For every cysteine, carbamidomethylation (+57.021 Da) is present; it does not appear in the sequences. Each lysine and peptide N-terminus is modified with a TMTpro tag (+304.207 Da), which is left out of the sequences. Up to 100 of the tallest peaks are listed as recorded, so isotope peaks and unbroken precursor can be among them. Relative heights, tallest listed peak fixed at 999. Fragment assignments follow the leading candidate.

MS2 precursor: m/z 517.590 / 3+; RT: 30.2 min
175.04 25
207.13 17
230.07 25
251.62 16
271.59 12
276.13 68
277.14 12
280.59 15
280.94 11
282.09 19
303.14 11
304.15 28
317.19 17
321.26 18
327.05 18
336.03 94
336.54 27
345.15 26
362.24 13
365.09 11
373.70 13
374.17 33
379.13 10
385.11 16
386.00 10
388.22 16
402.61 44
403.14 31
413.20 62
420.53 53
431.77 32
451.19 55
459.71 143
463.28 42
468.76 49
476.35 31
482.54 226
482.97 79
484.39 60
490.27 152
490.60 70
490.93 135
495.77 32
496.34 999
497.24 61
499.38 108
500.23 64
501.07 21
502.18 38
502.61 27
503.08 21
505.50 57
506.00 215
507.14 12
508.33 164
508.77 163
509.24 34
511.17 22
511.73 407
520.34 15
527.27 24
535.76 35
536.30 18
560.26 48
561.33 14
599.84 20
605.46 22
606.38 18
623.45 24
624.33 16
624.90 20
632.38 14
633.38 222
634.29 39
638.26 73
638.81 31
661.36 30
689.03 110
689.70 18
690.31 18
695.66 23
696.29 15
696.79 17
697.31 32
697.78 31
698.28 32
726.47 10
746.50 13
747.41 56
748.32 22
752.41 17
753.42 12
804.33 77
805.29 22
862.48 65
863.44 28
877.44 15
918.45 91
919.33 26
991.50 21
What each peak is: 496.34 = b7++ | 511.73 = prec-H2O+++ | 633.38 = b4 | 459.71 = y7++ | 689.03 = b10++ | 918.45 = y7 | 804.33 = y6 | 638.26 = b9++ | 276.13 = y2 | 862.48 = b6 | 413.20 = y3 | 747.41 = b5 | 560.26 = y4 | 463.28 = b2 | 634.29 = b4 iso1 | 374.17 = b5++ | 431.77 = b6++ | 863.44 = b6 iso1 | 345.15 = y5++ | 919.33 = y7 iso1 | 175.04 = y1 | 748.32 = b5 iso1 | 805.29 = y6 iso1 | 991.50 = b7 | 561.33 = y4 iso1
Potential peptides:
- GTGINDEM(ox)HTR	0.99
Chemical formula: C56[13C]7H104N18[15N]2O23S; Calculated mass: 1549.7479 Da; Matched intensity: 48%; Cleavages seen: 8 of 10; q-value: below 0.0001; Taxon: Streptomyces formicae

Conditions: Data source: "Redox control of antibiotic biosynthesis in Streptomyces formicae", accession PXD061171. Organism: Streptomyces formicae. Conditions of this sample: material: whole-cell biomass; medium: SFM agar; time: 5 days growth. Enzyme: trypsin. Spectra were recorded on Orbitrap Eclipse using CID fragmentation. MS2 resolution: low (0.5 m/z tolerance).